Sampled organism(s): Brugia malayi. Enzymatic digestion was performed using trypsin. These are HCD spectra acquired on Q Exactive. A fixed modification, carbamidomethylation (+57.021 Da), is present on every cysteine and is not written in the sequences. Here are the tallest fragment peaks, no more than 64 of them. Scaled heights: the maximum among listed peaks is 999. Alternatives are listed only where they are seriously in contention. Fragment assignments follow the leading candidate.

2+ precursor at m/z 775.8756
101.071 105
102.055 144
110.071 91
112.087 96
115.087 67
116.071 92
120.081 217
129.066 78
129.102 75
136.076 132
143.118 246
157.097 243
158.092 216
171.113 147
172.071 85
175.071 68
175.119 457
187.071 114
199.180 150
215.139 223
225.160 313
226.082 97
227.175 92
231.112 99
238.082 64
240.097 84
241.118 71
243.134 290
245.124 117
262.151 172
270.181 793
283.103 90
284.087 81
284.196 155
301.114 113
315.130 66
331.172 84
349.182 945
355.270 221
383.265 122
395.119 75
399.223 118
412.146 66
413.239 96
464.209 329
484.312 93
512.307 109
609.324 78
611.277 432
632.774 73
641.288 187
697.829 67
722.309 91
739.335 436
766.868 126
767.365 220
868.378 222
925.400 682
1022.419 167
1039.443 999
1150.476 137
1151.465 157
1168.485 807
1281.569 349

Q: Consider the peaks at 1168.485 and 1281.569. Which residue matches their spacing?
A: It works out to 113.084, which fits leucine or isoleucine (L/I) (residue mass 113.084).

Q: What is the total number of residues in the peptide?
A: 14 residues long.

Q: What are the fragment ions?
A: 175.119 [y1] | 262.151 [y2] | 349.182 [y3] | 464.209 [y4] | 611.277 [y5] | 739.335 [y6] | 868.378 [y7] | 925.400 [y8] | 1039.443 [y9] | 1168.485 [y10] | 1281.569 [y11] | 641.288 [y11 2+] | 697.829 [y12 2+] | 157.097 [b2] | 270.181 [b3] | 383.265 [b4] | 512.307 [b5] | 158.092 [y1-NH3] | 245.124 [y2-NH3] | 331.172 [y3-H2O] | 722.309 [y6-NH3] | 1022.419 [y9-NH3] | 1150.476 [y10-H2O] | 1151.465 [y10-NH3] | 632.774 [y11-NH3 2+] | 609.324 [b6-NH3] | 129.102 [a2] | 355.270 [a4] | 484.312 [a5] | 766.868 [parent-H2O 2+] | 767.365 [parent-NH3 2+] | 143.118 [int GI-CO] | 171.113 [int GI] | 172.071 [int NG] | 175.071 [int SS] | 187.071 [int GE] | 199.180 [int IL-CO] | 215.139 [int LE-CO] | 227.175 [int IL] | 243.134 [int LE] | 283.103 [int ENG-H2O] | 284.196 [int GIL] | 301.114 [int ENG] | 315.130 [int GEQ] | 413.239 [int GILE] | 101.071 [imm(Q)] | 102.055 [imm(E)] | 112.087 [imm(R-NH3)] | 120.081 [imm(F)]

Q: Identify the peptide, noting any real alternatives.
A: VGILENGEQFDSSR (prob. 99%)

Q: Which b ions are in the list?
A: b2, b3, b4 and b5.

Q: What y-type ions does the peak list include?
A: y1, y2, y3, y4, y5, y6, y7, y8, y9, y10, y11 and y12.